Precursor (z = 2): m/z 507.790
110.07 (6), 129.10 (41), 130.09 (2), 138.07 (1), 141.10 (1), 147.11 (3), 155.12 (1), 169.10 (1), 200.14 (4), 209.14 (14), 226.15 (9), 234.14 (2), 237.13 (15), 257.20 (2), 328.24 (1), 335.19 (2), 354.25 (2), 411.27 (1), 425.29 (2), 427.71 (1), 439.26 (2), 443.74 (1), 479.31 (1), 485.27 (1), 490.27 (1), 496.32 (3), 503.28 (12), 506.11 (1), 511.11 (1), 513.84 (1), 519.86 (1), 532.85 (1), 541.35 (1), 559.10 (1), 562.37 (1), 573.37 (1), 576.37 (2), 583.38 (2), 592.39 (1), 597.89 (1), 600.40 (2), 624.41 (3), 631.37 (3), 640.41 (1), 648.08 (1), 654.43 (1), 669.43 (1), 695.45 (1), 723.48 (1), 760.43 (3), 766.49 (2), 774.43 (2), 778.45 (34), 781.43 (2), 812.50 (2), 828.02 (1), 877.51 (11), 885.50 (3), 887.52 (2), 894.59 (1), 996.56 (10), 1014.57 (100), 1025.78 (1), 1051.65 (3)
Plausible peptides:
  HVFKPATSK 99%
Molecular formula: C47H75N13O12
Monoisotopic mass: 1013.5658 Da
Intensity explained: 74%
Bond coverage: 7 of 8
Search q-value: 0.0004
Organism: Homo sapiens
Neutral mass: 1013.565 Da
Order not shown by the fragments: P5-A6
Matched peaks:
| m/z | ion |
|---|---|
| 1014.57 | prec |
| 129.10 | y1-18 |
| 778.45 | y7 |
| 237.13 | b2 |
| 209.14 | a2 |
| 503.28 | y5 |
| 877.51 | y8 |
| 110.07 | Imm-H |
| 631.37 | y6 |
| 760.43 | y7-18 |
| 147.11 | y1 |
| 439.26 | y8^2+ |
| 130.09 | y1-17 |
| 234.14 | y2 |
| 781.43 | b7 |
| 335.19 | y3 |
| 485.27 | y5-18 |

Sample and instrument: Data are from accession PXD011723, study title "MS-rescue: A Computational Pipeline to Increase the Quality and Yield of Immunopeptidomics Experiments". This one is from Homo sapiens. The samples were not digested with a protease. Spectra from Orbitrap Fusion Lumos.